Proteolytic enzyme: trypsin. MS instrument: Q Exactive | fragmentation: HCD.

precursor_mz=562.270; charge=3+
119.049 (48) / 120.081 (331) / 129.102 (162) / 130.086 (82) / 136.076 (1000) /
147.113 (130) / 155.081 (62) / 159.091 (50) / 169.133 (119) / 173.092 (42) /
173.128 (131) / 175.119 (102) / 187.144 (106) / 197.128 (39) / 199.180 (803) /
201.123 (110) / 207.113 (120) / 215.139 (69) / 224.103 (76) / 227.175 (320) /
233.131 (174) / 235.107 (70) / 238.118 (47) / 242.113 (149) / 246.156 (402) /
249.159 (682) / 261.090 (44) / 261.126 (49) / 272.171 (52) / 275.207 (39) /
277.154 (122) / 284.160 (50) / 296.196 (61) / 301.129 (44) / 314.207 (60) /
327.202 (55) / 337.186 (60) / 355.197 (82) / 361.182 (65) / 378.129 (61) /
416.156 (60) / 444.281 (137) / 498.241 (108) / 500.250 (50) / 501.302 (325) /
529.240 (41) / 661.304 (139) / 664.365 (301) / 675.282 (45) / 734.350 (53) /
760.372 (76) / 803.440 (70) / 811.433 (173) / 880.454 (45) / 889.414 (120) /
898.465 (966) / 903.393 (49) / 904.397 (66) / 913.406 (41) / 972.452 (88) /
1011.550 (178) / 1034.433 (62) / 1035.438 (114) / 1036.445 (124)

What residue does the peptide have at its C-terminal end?
R = arginine.

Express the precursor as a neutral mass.
Computed: 1683.788 Da. Method: (m/z − 1.00728) × 3.

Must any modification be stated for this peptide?
Yes, it carries oxidation on M7.

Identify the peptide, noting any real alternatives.
YIATSIM(+15.99)EVYHDAR (0.99)

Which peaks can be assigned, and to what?
136.076 (Y immonium), 175.119 (y1), 246.156 (y2), 249.159 (a2), 277.154 (b2), 361.182 (y3), 416.156 (YHD internal), 498.241 (y4), 529.240 (EVYH internal), 661.304 (y5), 760.372 (y6), 889.414 (y7), 972.452 (y8-64), 1036.445 (y8)

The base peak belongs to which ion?
The annotation at m/z 136.076 is Y immonium, which stands for the immonium ion of tyrosine.

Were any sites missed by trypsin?
It has none.

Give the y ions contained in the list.
y1, y2, y3, y4, y5, y6, y7 and y8.

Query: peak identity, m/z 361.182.
At m/z 361.182 the ion is y3, which denotes the last 3 residues (DAR), charge 1+.